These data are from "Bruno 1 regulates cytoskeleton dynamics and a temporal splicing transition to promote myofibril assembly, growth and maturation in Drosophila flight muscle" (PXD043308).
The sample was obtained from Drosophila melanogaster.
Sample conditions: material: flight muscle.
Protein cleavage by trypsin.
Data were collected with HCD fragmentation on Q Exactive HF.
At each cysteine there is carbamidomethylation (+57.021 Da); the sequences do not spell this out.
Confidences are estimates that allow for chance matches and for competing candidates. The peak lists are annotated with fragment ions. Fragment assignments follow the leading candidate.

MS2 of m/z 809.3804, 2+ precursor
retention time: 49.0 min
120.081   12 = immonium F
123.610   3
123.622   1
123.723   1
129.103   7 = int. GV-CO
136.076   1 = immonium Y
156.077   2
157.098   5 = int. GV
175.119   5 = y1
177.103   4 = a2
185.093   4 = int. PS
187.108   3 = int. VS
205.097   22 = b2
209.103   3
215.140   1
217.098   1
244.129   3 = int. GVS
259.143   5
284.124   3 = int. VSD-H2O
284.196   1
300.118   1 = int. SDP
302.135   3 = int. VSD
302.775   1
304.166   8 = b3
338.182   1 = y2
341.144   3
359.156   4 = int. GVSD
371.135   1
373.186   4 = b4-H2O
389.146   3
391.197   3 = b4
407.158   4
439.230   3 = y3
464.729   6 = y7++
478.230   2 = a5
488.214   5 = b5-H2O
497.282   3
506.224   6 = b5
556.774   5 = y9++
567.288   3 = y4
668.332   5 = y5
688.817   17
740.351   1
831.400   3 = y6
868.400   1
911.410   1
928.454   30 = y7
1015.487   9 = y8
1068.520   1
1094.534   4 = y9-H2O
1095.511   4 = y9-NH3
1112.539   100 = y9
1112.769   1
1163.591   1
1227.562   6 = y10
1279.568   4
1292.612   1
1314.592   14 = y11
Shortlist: {"FGVSDPSPYTQTYR": 0.99}
Modifications: none
Molecular formula: C73H104N18O24
Precursor mass error: -0.5 ppm
Explained intensity: 82%
Bonds covered: 12 of 13
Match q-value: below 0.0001
Protein match: Protein Obscurin (Obsc, A8DYP0)
Protein positions: 2913-2926
Organism: Drosophila melanogaster
Measured neutral mass: 1616.746 Da
Order taken from the database: F1-G2